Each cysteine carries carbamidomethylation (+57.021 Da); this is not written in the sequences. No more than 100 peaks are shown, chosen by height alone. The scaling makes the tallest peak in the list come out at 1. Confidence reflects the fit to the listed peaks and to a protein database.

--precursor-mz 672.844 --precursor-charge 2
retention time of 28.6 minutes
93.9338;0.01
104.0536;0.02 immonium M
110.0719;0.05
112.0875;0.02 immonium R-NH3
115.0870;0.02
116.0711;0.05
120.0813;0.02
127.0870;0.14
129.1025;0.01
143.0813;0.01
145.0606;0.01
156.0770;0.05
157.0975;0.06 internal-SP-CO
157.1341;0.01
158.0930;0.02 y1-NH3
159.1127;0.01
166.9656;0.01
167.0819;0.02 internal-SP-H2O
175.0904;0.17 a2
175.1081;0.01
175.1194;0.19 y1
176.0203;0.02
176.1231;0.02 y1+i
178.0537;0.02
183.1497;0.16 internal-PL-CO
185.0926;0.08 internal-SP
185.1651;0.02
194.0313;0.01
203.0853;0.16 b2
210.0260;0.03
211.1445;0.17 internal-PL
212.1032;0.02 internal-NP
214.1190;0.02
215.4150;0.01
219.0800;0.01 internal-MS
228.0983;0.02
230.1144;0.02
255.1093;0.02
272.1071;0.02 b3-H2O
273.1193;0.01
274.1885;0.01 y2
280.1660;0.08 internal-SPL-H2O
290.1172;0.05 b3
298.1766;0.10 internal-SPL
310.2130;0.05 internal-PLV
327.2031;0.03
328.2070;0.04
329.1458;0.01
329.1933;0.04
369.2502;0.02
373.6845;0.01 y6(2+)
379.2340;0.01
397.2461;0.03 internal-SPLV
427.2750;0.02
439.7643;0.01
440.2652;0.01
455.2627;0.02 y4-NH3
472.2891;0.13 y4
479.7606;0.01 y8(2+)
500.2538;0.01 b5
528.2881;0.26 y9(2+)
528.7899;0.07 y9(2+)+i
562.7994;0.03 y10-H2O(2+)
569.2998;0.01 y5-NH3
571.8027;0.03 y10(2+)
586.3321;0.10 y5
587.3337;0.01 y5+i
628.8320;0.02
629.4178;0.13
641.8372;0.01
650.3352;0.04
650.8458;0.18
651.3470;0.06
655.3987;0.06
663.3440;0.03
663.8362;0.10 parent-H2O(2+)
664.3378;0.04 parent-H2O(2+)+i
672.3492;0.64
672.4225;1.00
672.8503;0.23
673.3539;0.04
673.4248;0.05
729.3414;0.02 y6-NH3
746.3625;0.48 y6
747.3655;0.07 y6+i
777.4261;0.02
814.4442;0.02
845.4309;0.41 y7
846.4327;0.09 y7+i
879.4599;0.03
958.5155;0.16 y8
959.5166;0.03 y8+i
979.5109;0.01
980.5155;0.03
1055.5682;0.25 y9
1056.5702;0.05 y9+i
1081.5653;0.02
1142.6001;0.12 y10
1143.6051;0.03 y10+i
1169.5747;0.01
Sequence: AMSPLVCNPTVR
Confidence: confident
Mods: only the fixed ones
Intensity explained: 53%
Species: Candidatus Nitrospira

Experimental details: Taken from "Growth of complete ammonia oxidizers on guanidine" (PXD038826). The origin of the sample is Candidatus Nitrospira inopinata. The peptides result from digestion with trypsin. How were the spectra acquired? On Q Exactive HF, using HCD.